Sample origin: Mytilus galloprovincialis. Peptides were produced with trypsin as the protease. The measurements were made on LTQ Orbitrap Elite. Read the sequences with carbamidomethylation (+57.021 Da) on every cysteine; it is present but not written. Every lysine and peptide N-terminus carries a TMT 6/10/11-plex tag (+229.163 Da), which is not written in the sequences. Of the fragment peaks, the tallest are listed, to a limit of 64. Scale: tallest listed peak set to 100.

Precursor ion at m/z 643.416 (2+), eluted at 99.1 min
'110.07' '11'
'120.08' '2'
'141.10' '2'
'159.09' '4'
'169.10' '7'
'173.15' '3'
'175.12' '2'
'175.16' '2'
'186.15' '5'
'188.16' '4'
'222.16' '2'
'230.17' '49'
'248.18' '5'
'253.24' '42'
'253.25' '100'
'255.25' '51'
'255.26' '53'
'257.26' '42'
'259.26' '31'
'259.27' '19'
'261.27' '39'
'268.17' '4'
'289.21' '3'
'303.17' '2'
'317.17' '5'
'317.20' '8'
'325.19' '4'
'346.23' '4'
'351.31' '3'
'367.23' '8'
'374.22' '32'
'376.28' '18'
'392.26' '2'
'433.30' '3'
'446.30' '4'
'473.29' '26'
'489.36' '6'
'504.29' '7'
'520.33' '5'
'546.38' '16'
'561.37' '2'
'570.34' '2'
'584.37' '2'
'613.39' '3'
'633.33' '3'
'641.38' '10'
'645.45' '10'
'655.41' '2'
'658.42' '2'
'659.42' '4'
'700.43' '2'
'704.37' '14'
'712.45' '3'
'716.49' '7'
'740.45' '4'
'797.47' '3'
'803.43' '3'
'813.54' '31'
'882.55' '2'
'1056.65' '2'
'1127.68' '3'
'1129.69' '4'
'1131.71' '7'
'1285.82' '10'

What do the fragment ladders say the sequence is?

Precursor: m/z 643.416; charge: 2+; neutral mass: 1284.817 Da.

y series | from C-terminus | start H2O + H+ (19.018):
y1 376.28: +357.26 = K(+229.16)
y2 489.36: +113.08 = L/I
y3 546.38: +57.02 = G
y4 645.45: +99.07 = V
y5 716.49: +71.04 = A
y6 813.54: +97.05 = P
Taking the last y ion from MH+ leaves 472.28 = a gap that could be R + S, after taking off the terminal +229.16

The b ions, taken from the N-terminus, build up from a proton (1.007):
b1 317.20: +316.19 = S with the terminal +229.16
b2 374.22: +57.02 = G
b3 473.29: +99.07 = V
b4 570.34: +97.05 = P
b5 641.38: +71.04 = A
b6 740.45: +99.07 = V
b7 797.47: +57.02 = G
Delta (MH+ - H2O - last b): 470.34 = a gap that could be K(+229.16) + L/I

Assigned peptide SGVPAVGLK, theoretical mass 1284.817 Da. Telling L from I takes more than these masses.

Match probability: 0.99
Marked peaks: 230.17 whole tag, 268.17 internal VPA, 289.21 a1, 317.20 b1, 325.19 internal GVPA, 346.23 a2, 374.22 b2, 376.28 y1, 473.29 b3, 489.36 y2, 546.38 y3, 570.34 b4, 613.39 a5, 641.38 b5, 645.45 y4, 712.45 a6, 716.49 y5, 740.45 b6, 797.47 b7, 813.54 y6, 1285.82 precursor
Probably mixed in: HHEAVITFGWSGK/3 at m/z 643.03, with 433.30 y2, 504.29 b2, 520.33 y3, 633.33 b3, 704.37 b4, 803.43 b5